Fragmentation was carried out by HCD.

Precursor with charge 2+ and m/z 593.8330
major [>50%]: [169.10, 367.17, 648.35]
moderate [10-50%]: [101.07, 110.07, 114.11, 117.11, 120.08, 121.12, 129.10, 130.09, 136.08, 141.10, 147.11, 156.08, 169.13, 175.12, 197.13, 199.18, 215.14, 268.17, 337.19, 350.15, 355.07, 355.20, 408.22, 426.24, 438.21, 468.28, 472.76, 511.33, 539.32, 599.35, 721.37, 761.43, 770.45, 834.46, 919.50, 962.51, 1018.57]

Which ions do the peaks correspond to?
Imm-H = 110.07 | a2 = 141.10 | y1 = 156.08 | b2 = 169.10 | internal PV-28 = 169.13 | internal PV = 197.13 | b3 = 268.17 | b4-18 = 337.19 | y3-17 = 350.15 | b4 = 355.20 | y3 = 367.17 | b5-18 = 408.22 | b5 = 426.24 | y4 = 438.21 | internal PVSAL = 468.28 | a6 = 511.33 | b6 = 539.32 | y6 = 648.35 | y7 = 761.43 | y9 = 919.50 | y10 = 1018.57

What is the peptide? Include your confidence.
APVSALPLAPNH
Chance of being right: 99%

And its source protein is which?
Syntaxin-5 (STX5, Q13190), residues 214 to 225.

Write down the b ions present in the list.
b2, b3, b4, b5 and b6.

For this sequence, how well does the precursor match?
Theoretical m/z = 593.8326, thus error = +0.7 ppm.

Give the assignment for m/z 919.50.
m/z 919.50 = y9; the last 9 residues (SALPLAPNH), charge 1+.